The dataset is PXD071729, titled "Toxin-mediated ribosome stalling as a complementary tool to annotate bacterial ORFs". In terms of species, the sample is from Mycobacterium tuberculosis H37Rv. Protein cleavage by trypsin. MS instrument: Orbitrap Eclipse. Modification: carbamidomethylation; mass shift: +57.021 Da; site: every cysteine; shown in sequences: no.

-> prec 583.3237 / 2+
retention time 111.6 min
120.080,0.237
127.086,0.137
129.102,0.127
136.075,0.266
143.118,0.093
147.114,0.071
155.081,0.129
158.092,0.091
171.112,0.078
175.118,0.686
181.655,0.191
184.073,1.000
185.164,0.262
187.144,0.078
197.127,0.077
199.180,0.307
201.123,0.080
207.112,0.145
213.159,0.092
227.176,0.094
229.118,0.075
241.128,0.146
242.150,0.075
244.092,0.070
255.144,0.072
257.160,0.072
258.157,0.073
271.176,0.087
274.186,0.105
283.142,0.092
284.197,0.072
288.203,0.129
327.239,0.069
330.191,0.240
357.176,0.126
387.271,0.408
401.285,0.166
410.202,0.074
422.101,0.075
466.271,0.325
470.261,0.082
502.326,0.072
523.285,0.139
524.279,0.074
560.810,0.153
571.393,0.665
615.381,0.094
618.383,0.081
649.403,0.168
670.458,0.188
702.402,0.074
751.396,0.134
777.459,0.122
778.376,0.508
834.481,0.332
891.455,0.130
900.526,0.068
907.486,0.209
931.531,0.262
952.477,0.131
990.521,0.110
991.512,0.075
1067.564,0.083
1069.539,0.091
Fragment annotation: 175.12 y1, 834.48 y7, 466.27 y8++, 136.08 imm Y, 931.53 y8, 120.08 imm F, 649.40 y5, 207.11 a2, 288.20 y2, 777.46 y6, 283.14 int PGQ, 158.09 y1-NH3, 271.18 y2-NH3, 991.51 b9, 502.33 y4
Shortlist:
1) YAPGQFLTLR, 98%
Modifications: none | Elemental formula: C55H84N14O14 | Precursor mass error: +3.2 ppm | Explained intensity: 28% | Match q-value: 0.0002 | Protein's organism: Mycobacterium tuberculosis | Precursor neutral mass: 1164.633 Da | Residues whose order the peaks leave open: Y1-A2, L7-T8
Looks chimeric with: TREYIDIVR, 2+, precursor 582.82. Ions: 258.16 b2, 274.19 y2, 387.27 y3, 615.38 y5, 778.38 b6, 891.46 b7, 907.49 y7, 990.52 b8